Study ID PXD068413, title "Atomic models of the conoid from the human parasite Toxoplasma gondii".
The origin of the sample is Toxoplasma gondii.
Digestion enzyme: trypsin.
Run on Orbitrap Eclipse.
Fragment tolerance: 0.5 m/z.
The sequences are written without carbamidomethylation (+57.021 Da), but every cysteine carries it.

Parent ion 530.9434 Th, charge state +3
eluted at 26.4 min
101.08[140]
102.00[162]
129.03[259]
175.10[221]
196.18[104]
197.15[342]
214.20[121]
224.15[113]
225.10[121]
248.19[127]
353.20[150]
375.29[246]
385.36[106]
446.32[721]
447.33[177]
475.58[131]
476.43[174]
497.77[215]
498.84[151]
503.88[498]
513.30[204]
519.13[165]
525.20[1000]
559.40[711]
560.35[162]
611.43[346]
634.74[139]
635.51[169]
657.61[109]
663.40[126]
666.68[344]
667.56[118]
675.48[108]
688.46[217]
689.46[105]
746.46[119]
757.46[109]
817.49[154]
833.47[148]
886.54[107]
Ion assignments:
  101.08 a(1)
  175.10 y(1)
  214.20 a(2)
  224.15 b(2)-H2O
  353.20 b(3)-NH3
  375.29 y(3)
  446.32 y(4)
  447.33 y(4) iso1
  525.20 p-H2O+++
  559.40 y(5)
  560.35 y(5) iso1
  611.43 y(10)++
  675.48 y(11)++
  688.46 y(6)
  689.46 y(6) iso1
  817.49 y(7)
Candidate: QLQKEM(+15.99)EELATVR (confidence 0.99)
Mods: oxidation on M6
Calculated monoisotopic mass: 1589.8083 Da
Share of listed intensity explained: 52%
Bonds covered: 8 of 12
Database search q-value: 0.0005
Source protein: ATPase, AAA family protein (TGME49_234420, A0A125YNK2)
Location: 74-86